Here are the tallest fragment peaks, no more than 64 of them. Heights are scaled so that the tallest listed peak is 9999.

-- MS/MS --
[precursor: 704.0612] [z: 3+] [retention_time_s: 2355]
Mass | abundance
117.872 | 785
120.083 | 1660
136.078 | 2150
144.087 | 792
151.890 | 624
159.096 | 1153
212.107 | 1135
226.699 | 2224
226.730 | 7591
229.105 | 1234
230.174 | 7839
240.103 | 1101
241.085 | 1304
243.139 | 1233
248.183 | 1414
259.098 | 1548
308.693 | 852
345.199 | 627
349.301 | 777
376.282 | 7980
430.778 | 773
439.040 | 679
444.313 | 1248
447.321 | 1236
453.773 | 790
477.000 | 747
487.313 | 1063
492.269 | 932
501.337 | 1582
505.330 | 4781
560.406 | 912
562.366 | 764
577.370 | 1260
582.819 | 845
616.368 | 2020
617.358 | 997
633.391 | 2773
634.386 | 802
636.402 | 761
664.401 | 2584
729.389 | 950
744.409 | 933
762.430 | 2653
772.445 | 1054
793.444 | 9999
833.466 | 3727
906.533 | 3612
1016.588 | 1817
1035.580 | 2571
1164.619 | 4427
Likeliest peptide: [+229.1629]-TLGYELEEIAEQEK[+229.1629] [0.99]
Modifications: a TMT 6/10/11-plex tag on the N-terminus and a TMT 6/10/11-plex tag on K14
Precursor mass error: +17.5 ppm
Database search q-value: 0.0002
Identified fragments: 376.282 -> y1; 505.330 -> y2; 633.391 -> y3; 762.430 -> y4; 833.466 -> y5; 444.313 -> b2; 501.337 -> b3; 664.401 -> b4; 793.444 -> b5; 906.533 -> b6; 1035.580 -> b7; 1164.619 -> b8; 487.313 -> y2-H2O; 616.368 -> y3-NH3; 636.402 -> a4; 241.085 -> int. EE-H2O; 243.139 -> int. EL; 259.098 -> int. EE; 136.078 -> immonium Y; 230.174 -> intact tag; 634.386 -> y3 isotope

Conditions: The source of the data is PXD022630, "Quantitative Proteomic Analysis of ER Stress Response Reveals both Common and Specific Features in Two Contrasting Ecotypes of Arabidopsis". The sample was prepared from Arabidopsis thaliana. Sample conditions: material: whole seedlings. Protease: trypsin. The measurements used Q Exactive as the mass spectrometer and HCD for fragmentation.